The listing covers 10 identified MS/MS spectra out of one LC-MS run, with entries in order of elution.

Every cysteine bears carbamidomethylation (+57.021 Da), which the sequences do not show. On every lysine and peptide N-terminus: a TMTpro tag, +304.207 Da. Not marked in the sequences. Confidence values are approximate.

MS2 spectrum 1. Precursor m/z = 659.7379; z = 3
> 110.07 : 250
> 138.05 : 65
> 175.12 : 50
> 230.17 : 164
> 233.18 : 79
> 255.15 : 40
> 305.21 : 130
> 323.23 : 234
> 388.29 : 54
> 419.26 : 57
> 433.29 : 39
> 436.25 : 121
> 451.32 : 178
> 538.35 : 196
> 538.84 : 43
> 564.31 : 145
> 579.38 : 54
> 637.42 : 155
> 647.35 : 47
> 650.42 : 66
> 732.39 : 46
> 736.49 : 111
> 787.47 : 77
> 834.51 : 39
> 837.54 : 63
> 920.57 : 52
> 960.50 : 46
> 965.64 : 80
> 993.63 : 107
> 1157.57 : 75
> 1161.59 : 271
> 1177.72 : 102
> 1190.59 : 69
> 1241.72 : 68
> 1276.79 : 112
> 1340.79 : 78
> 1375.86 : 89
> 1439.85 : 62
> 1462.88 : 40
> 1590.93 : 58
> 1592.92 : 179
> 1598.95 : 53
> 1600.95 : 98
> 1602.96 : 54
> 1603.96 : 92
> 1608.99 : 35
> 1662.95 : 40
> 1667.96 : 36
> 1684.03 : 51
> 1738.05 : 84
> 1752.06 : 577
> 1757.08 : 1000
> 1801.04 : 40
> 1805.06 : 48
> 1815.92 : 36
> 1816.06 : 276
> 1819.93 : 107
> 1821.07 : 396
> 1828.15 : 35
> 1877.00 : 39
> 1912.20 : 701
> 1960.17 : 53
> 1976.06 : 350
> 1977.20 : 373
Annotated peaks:
305.21 whole tag
433.29 b2++
451.32 y1+
538.35 y2+
637.42 y3+
736.49 y4+
837.54 y5+
920.57 y6-CH4SO+
965.64 a3+
993.63 b3+
1177.72 b5-CH4SO+
1241.72 b5+
1276.79 b6-CH4SO+
1340.79 b6+
1375.86 b7-CH4SO+
1439.85 b7+
1462.88 b8-CH4SO+
1977.20 prec+
ID: KQQM[Oxidation]TVVSK (prob. 90%)
Likely also present: NPSELDTEHAQK [z=3] - y2+ 579.38, y3+ 650.42, b4+ 732.39, y4+ 787.47, b6+ 960.50, b8+ 1190.59

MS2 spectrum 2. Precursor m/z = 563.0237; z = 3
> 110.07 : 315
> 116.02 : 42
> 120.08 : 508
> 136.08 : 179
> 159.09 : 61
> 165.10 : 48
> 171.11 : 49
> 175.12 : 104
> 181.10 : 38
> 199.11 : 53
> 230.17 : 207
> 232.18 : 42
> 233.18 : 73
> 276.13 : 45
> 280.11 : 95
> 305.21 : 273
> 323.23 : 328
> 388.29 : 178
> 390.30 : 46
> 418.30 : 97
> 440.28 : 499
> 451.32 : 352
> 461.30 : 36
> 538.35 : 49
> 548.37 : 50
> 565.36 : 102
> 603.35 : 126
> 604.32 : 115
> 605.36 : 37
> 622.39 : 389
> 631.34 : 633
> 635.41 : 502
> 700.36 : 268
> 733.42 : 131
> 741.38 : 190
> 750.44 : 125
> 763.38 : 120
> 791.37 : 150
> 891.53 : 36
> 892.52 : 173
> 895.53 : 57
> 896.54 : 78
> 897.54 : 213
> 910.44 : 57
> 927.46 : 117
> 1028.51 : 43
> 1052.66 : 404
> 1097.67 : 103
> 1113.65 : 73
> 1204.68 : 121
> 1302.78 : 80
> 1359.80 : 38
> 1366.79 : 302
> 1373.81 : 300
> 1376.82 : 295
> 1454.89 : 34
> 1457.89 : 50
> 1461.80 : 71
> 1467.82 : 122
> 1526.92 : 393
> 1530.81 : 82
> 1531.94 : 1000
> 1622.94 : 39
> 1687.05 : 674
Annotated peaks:
305.21 whole tag
390.30 a1+
418.30 b1+
451.32 y1+
538.35 y2+
635.41 y3+
1052.66 b4+
1687.05 prec+
ID: ISKDPSK (prob. 90%)

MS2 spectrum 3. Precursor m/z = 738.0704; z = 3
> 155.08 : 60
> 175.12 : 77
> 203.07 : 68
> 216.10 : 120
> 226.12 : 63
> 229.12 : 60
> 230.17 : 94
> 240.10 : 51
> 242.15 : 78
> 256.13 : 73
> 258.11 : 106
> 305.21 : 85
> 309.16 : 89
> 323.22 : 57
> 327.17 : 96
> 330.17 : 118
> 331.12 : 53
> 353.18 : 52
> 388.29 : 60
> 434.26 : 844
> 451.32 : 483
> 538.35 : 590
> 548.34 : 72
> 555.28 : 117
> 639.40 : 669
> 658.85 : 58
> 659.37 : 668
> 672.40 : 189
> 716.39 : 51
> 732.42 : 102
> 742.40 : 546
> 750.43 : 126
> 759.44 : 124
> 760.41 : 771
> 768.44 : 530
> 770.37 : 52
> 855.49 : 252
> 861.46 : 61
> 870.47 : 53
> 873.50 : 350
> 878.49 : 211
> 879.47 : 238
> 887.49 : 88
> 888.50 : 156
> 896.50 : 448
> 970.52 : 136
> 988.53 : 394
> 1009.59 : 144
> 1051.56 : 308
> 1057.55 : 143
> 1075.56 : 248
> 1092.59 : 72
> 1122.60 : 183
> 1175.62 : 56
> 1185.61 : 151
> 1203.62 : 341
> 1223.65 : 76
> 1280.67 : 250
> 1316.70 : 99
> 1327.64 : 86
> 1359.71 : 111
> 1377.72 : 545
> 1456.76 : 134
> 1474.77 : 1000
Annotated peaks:
203.07 DS internal
216.10 SQ internal
226.12 PQ internal
229.12 LD internal
240.10 QE-H2O internal
242.15 QI internal
258.11 QE internal
305.21 whole tag
309.16 PQT-H2O internal
327.17 PQT internal
330.17 TLD internal
331.12 DSQ internal
434.26 b1+
451.32 y1+
538.35 y2+
555.28 PQTLD internal
639.40 y3+
659.37 b3+
732.42 a4+
742.40 b4-H2O+
750.43 y4-H2O+
760.41 b4+
768.44 y4+
855.49 b5-H2O+
873.50 b5+
878.49 y5-H2O+
879.47 y5-NH3+
896.50 y5+
970.52 b6-H2O+
988.53 b6+
1009.59 y6+
1057.55 b7-H2O+
1075.56 b7+
1175.62 a8+
1185.61 b8-H2O+
1203.62 b8+
1316.70 b9+
ID: EPQTLDSQIQETSK (prob. 99%)

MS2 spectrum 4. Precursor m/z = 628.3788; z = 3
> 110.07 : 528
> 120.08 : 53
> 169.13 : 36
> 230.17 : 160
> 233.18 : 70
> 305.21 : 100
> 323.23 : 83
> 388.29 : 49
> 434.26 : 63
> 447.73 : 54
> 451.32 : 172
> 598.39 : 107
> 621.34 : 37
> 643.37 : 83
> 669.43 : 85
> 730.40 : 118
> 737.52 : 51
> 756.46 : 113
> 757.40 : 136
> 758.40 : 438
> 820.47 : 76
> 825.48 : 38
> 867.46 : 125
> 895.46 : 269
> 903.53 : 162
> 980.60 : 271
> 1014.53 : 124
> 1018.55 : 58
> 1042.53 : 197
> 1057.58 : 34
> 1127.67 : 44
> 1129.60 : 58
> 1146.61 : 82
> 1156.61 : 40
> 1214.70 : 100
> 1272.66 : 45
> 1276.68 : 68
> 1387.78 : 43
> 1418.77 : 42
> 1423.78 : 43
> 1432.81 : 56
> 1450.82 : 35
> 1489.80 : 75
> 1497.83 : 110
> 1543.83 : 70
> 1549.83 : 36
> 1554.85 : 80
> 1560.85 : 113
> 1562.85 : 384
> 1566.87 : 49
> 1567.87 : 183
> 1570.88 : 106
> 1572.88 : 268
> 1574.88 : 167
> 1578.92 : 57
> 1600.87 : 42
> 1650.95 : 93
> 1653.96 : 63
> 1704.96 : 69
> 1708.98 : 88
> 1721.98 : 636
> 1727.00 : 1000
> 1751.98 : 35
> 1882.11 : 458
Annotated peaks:
120.08 immonium F
305.21 whole tag
451.32 y1+
598.39 y2+
643.37 b6++
669.43 y3+
737.52 b1+
756.46 y4+
903.53 y5+
980.60 b3+
1018.55 y6+
1127.67 b4+
1146.61 y7+
1214.70 b5+
1432.81 b7+
ID: KQDFSAFK (prob. 99%)

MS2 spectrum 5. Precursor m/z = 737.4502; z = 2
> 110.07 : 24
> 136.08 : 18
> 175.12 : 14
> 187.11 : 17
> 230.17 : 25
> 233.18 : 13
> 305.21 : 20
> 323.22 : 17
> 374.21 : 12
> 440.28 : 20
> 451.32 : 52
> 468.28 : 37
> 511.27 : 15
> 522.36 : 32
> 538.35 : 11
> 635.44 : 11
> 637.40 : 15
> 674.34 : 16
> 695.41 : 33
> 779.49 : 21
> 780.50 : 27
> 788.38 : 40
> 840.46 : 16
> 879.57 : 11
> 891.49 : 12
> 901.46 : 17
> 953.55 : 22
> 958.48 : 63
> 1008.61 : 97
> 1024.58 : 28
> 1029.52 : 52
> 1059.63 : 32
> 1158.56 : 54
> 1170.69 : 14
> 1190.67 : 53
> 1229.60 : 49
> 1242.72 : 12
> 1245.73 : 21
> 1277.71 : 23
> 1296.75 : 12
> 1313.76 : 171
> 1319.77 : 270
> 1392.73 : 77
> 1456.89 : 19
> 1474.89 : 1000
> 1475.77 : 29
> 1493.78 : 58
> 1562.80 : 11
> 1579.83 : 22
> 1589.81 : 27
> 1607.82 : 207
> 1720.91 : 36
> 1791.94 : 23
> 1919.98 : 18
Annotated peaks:
305.21 whole tag
451.32 y1+
522.36 y2+
635.44 y3+
695.41 b4+
779.49 y5+
1008.61 y7-NH3+
ID: GSFVGSIAK (prob. 90%)

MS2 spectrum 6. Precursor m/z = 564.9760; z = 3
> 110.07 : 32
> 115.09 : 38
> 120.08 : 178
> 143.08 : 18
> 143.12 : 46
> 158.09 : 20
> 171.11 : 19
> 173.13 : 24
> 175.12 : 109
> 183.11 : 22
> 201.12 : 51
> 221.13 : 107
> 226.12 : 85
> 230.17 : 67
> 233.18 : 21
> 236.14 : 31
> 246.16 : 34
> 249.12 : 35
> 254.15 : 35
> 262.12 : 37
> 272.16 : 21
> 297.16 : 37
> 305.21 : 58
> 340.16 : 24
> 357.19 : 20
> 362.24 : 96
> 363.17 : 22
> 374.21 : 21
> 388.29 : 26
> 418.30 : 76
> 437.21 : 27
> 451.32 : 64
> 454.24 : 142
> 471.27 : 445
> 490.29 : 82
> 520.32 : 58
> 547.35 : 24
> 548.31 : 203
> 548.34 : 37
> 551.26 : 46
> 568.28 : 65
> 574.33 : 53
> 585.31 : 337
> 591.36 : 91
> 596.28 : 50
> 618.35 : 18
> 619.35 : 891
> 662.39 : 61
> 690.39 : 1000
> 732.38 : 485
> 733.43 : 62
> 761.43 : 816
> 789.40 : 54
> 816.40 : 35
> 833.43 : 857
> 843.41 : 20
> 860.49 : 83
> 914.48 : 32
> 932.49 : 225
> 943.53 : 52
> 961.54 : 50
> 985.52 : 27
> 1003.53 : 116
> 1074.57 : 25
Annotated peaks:
115.09 AA-CO internal
120.08 immonium F
143.08 AA internal
143.12 AV-CO internal
158.09 y1-NH3+
171.11 AV internal
173.13 VT-CO internal
175.12 y1+
183.11 VT-H2O internal
201.12 VT internal
221.13 TF-CO internal
226.12 PQ internal
236.14 y4++
246.16 y2+
249.12 TF internal
254.15 AVT-H2O internal
262.12 FN internal
272.16 AVT internal
297.16 PQA internal
305.21 whole tag
340.16 NPQ internal
357.19 y3-NH3+
362.24 b1+
363.17 TFN internal
374.21 y3+
454.24 y4-NH3+
471.27 y4+
520.32 a2+
548.31 b2+
568.28 y5-NH3+
585.31 y5+
591.36 a3+
619.35 b3+
662.39 a4+
690.39 b4+
732.38 y6+
733.43 a5+
761.43 b5+
816.40 y7-NH3+
833.43 y7+
860.49 b6+
914.48 y8-H2O+
932.49 y8+
943.53 b7-H2O+
961.54 b7+
985.52 y9-H2O+
1003.53 y9+
1074.57 y10+
ID: GWAAAVTFNPQAR (prob. 99%)

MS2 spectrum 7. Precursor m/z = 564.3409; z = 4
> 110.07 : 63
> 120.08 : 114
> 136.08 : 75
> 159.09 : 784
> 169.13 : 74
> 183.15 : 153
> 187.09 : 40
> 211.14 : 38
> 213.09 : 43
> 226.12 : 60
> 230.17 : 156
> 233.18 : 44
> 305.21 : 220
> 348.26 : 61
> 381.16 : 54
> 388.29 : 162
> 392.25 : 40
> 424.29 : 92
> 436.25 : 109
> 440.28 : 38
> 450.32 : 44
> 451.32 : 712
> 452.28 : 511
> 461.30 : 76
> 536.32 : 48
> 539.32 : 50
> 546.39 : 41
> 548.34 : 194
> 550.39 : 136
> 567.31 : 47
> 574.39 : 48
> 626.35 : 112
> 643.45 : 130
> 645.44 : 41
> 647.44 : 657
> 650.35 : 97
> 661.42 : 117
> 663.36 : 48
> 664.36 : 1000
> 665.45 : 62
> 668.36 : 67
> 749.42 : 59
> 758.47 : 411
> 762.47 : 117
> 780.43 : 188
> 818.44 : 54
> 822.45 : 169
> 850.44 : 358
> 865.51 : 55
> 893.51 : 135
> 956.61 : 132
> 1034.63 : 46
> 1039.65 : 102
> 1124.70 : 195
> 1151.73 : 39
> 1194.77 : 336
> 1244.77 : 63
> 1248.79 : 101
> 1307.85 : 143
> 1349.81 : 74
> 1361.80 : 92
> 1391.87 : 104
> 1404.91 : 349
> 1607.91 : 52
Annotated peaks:
120.08 immonium F
159.09 immonium W
183.15 PI-CO internal
211.14 PI internal
213.09 PD internal
305.21 whole tag
424.29 a1+
451.32 y1+
452.28 b1+
546.39 IK internal
548.34 KD internal
550.39 y2+
643.45 PIK internal
647.44 y3+
661.42 IKD internal
664.36 b3+
758.47 PIKD internal
762.47 y4+
822.45 a4+
850.44 b4+
893.51 b10-H2O++
1194.77 y5+
1307.85 y6+
1404.91 y7+
1607.91 b8+
ID: FPDWPIKDPVK (prob. 99%)

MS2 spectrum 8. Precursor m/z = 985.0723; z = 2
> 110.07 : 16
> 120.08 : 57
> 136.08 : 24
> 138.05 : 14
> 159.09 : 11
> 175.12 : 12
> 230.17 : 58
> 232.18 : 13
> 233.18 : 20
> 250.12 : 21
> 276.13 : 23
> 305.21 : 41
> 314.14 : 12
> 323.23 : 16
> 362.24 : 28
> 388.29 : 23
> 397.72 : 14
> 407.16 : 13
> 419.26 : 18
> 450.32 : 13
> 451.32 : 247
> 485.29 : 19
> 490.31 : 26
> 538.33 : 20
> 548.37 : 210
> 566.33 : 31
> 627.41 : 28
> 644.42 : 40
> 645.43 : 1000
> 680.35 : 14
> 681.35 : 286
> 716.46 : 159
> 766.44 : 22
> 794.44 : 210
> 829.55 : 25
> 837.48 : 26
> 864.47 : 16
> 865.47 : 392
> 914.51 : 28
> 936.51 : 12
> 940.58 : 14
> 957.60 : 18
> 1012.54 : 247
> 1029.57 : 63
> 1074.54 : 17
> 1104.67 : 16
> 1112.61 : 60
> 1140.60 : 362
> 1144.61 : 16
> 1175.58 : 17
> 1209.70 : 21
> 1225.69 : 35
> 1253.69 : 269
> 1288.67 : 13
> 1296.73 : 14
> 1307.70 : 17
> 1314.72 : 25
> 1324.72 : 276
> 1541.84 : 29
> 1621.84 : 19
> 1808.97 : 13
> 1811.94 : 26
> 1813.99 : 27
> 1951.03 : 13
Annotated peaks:
120.08 immonium F
276.13 FQ internal
305.21 whole tag
362.24 b1+
419.26 b2+
451.32 y1+
538.33 a3+
548.37 y2+
566.33 b3+
627.41 y3-H2O+
645.43 y3+
681.35 b4+
716.46 y4+
766.44 a5+
794.44 b5+
829.55 y5+
837.48 a6+
865.47 b6+
940.58 y6-NH3+
957.60 y6+
1012.54 b7+
1104.67 y7+
1112.61 a8+
1140.60 b8+
1225.69 a9+
1253.69 b9+
1296.73 a10+
1307.70 b10-NH3+
1324.72 b10+
ID: GGFDLAFQLAPPK (prob. 99%)

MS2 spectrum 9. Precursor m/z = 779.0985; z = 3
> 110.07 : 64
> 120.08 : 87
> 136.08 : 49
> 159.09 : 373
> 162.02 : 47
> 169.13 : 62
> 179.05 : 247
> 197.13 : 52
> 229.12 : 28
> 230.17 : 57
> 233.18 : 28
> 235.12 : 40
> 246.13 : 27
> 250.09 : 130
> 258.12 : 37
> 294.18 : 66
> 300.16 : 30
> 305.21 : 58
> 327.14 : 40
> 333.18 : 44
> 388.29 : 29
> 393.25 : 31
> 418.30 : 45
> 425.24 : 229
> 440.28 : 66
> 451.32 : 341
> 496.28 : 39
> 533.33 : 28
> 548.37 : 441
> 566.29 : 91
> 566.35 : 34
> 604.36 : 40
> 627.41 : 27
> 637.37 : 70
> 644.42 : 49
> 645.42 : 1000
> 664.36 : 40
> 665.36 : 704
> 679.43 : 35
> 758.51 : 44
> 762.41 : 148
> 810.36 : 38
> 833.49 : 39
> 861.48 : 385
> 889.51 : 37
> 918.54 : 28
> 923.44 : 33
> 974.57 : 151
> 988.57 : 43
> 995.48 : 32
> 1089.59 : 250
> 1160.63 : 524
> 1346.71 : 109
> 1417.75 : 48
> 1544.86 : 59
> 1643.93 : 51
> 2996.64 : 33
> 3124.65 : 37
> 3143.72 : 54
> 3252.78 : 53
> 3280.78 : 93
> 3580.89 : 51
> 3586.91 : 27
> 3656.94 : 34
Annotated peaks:
159.09 immonium W
169.13 VP-CO internal
197.13 VP internal
229.12 LD internal
258.12 AW internal
300.16 LDA internal
305.21 whole tag
425.24 PVLD internal
451.32 y1+
496.28 PVLDA internal
548.37 y2+
566.29 b2+
627.41 y3-H2O+
637.37 a3+
645.42 y3+
665.36 b3+
758.51 y4+
762.41 b4+
833.49 a5+
861.48 b5+
918.54 y5+
974.57 b6+
1089.59 b7+
1160.63 b8+
1346.71 b9+
1417.75 b10+
ID: TCVPVLDAWACLPPK (prob. 99%)

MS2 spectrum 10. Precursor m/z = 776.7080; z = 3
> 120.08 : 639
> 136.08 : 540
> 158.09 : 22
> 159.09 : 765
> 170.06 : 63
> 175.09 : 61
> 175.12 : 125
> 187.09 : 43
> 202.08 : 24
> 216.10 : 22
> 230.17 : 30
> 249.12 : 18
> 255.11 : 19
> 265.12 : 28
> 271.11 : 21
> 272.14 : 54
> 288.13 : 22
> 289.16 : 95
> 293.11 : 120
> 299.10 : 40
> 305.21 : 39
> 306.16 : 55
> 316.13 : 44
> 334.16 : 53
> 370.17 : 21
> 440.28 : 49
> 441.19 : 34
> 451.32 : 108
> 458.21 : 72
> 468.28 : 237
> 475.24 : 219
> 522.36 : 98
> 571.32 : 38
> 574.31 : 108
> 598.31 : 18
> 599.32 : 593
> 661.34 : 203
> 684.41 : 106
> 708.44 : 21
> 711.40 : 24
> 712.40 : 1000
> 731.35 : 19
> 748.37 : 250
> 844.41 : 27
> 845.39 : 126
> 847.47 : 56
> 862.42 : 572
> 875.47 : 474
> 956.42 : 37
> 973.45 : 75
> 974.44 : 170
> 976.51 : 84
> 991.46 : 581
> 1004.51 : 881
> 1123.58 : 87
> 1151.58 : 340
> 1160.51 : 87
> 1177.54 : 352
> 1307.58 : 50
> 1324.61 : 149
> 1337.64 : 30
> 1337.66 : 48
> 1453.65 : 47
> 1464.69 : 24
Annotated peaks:
120.08 immonium F
136.08 immonium Y
158.09 y1-NH3+
159.09 immonium W
175.12 y1+
202.08 NS internal
265.12 YE-CO internal
272.14 y2-NH3+
288.13 WE-CO internal
289.16 y2+
293.11 YE internal
305.21 whole tag
306.16 FW-CO internal
316.13 WE internal
334.16 FW internal
440.28 a1+
458.21 y3-NH3+
468.28 b1+
475.24 y3+
571.32 a2+
574.31 y4+
599.32 b2+
661.34 y5+
684.41 a3+
712.40 b3+
731.35 y6-NH3+
748.37 y6+
844.41 y7-H2O+
845.39 y7-NH3+
847.47 a4+
862.42 y7+
875.47 b4+
973.45 y8-H2O+
974.44 y8-NH3+
976.51 a5+
991.46 y8+
1004.51 b5+
1123.58 a6+
1151.58 b6+
1160.51 y9-NH3+
1177.54 y9+
1307.58 y10-NH3+
1324.61 y10+
1337.66 b7+
1453.65 y11+
ID: YMIYEFWENSSVWNR (prob. 99%)

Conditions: The sample was sourced from Rattus norvegicus. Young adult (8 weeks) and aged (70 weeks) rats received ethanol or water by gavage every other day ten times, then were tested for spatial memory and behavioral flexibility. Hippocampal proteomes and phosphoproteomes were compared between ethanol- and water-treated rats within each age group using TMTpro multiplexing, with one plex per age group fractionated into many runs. Experimental condition: material: hippocampus; time: young adult (8 weeks old at start); tmt mix: ethanol gavage and water gavage rats; fraction: 15. Peptides were produced with trypsin as the protease. Which instrument? Q Exactive HF.